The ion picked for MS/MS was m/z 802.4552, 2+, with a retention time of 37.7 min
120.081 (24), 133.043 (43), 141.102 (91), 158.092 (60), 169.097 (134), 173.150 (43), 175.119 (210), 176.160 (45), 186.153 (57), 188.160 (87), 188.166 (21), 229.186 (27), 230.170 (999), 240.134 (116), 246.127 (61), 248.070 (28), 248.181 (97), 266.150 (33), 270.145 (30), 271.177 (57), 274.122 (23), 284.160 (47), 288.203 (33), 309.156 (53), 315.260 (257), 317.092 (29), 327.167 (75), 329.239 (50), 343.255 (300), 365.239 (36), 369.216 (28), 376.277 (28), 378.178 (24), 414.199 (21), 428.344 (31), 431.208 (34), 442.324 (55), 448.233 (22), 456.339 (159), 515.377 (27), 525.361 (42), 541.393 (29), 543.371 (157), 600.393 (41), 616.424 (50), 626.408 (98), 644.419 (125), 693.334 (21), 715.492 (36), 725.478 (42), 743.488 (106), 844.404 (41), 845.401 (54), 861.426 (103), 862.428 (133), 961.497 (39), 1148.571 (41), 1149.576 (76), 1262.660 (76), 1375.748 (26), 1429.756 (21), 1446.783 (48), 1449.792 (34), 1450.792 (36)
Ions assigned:
230.170  tag ion
343.255  b1
315.260  a1
175.119  y1
456.339  b2
543.371  b3
644.419  b4
240.134  internal PAA
743.488  b5
861.426  y8
626.408  b4-H2O
327.167  internal PAAS
158.092  y1-NH3
271.177  y2-NH3
616.424  a4
133.043  C(cam) immonium
525.361  b3-H2O
725.478  b5-H2O
844.404  y8-NH3
1148.571  y11
715.492  a5
288.203  y2
428.344  a2
369.216  internal TVPA
515.377  a3
448.233  y3
414.199  internal PAASS
693.334  y6
Best match: (+229.16)-LLSTVPAASSC(+57.02)LR
Estimated confidence: 0.99
Mods: a TMT 6/10/11-plex tag on the N-terminus and carbamidomethylation on C11 | Theoretical neutral mass: 1602.8966 Da | Bond coverage: 9 of 12 | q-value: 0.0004

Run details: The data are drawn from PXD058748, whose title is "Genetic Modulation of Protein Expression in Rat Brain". This sample is of Rattus norvegicus origin. Conditions of this sample: material: whole brain. Protease for the digest: trypsin. Recorded with HCD fragmentation (instrument: Orbitrap Fusion).